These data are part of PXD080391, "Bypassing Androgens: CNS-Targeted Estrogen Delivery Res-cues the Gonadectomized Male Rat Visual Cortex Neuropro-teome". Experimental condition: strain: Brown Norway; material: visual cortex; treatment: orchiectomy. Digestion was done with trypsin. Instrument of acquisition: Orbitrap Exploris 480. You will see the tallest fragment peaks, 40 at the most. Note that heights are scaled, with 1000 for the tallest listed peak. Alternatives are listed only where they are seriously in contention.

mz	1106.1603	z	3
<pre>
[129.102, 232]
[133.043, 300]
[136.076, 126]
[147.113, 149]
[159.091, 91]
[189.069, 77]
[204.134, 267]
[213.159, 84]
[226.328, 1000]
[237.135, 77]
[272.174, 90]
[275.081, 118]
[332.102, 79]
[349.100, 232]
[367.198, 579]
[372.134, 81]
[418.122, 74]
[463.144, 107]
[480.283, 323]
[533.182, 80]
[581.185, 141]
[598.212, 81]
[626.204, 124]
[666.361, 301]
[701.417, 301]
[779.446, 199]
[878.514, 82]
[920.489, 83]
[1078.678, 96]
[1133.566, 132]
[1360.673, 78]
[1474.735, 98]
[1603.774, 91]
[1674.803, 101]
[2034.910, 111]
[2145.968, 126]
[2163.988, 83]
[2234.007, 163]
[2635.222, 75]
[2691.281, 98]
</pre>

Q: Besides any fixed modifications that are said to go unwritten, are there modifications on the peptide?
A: Yes, specifically carbamidomethylation on C3, carbamidomethylation on C13 and carbamidomethylation on C20.

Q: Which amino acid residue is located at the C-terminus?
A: K (lysine).

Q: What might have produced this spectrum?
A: MGC[+57.0215]NYGSSLLAQC[+57.0215]EAAENGC[+57.0215]HQVLWLYGK 99%

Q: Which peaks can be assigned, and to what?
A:
367.198 y3
480.283 y4
666.361 y5
133.043 immonium C(cam)
204.134 y2
129.102 y1-18
349.100 b3
779.446 y6
2234.007 y19
147.113 y1
2145.968 y18-17
136.076 immonium Y
626.204 b5
275.081 int C[+57.0215]N
2034.910 y17
463.144 b4
1674.803 y14
2691.281 y24
1474.735 y12
159.091 immonium W
1603.774 y13
213.159 int VL
878.514 y7
598.212 a5
332.102 int GC[+57.0215]N
1360.673 y11
189.069 b2

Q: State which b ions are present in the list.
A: b2, b3, b4 and b5.

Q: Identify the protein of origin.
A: Branched-chain-amino-acid aminotransferase, cytosolic (Bcat1, P54690), residues 248 to 276 (shared; other genes: 1).

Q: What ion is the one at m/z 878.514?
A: Ion y7 is the peak at m/z 878.514: the last 7 residues (VLWLYGK), charge 1+.